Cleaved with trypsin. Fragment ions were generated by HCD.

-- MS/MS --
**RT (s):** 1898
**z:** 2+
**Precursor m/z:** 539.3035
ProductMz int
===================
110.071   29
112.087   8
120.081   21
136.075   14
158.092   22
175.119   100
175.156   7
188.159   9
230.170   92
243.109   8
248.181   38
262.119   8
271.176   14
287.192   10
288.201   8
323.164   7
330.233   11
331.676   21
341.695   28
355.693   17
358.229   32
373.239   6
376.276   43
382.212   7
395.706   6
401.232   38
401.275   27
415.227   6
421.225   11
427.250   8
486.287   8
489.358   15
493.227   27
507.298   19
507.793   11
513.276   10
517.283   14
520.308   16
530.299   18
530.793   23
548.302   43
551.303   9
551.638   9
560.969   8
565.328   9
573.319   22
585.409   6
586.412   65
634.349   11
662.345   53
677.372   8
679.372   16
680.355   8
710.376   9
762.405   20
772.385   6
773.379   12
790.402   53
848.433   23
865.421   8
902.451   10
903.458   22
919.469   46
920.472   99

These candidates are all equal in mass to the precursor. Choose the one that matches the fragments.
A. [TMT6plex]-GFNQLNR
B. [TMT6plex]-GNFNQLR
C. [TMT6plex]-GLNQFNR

B ([TMT6plex]-GNFNQLR).

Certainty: 98%
Fragment assignments: [(175.12, "y1"), (230.17, "tag ion"), (790.40, "b5"), (662.35, "b4"), (548.30, "b3"), (401.23, "b2"), (530.79, "prec-NH3^2"), (158.09, "y1-NH3"), (120.08, "F immonium"), (762.41, "a5"), (530.30, "y4"), (520.31, "a3"), (271.18, "y2-NH3"), (773.38, "b5-NH3"), (634.35, "a4"), (513.28, "y4-NH3"), (287.19, "b1"), (288.20, "y2"), (677.37, "y5"), (112.09, "R-NH3 immonium"), (772.39, "b5-H2O"), (373.24, "a2")]